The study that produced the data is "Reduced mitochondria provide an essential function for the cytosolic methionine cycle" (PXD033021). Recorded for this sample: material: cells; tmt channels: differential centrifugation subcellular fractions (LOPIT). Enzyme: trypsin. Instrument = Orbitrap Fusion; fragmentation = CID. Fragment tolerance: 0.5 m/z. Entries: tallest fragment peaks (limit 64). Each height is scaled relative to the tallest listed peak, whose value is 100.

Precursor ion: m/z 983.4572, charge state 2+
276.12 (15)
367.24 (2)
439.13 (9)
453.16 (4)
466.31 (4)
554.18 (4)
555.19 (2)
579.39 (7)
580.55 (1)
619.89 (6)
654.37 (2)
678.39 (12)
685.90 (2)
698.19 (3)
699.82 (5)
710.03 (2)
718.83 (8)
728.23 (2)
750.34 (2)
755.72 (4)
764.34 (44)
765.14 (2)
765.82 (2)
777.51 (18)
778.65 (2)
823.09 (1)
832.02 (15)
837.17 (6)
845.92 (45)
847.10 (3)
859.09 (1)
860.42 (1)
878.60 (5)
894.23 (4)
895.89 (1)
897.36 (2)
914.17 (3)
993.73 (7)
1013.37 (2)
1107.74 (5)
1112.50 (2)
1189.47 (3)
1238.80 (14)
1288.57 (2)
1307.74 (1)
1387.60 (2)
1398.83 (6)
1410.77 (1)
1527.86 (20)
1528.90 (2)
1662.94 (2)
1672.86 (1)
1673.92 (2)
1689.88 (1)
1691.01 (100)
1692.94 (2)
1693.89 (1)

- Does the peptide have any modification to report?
  Yes - a TMT 6/10/11-plex tag on the N-terminus, carbamidomethylation on C10 and carbamidomethylation on C14.

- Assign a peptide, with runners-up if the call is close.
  {"(+229.16)-HVIVVTDNMC(+57.02)EYPC(+57.02)": "99%"}

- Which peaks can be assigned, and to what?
  b12 = 1691.01, b12++ = 845.92, b11++ = 764.34, b11 = 1527.86, b5 = 777.51, y2 = 276.12, b9 = 1238.80, b4 = 678.39, y3 = 439.13, b3 = 579.39, b7 = 993.73, b9++ = 619.89, b10 = 1398.83, b6 = 878.60, b8 = 1107.74, b2 = 466.31, y9 = 1189.47, b11 isotope = 1528.90, b12-NH3 = 1673.92, b1 = 367.24, y10 = 1288.57, y5 = 728.23, b5 isotope = 778.65, b12-H2O = 1672.86, b3 isotope = 580.55

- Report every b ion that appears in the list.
  b1, b2, b3, b4, b5, b6, b7, b8, b9, b10, b11 and b12.

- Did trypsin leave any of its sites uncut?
  The peptide contains none.

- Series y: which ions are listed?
  y2, y3, y5, y9 and y10.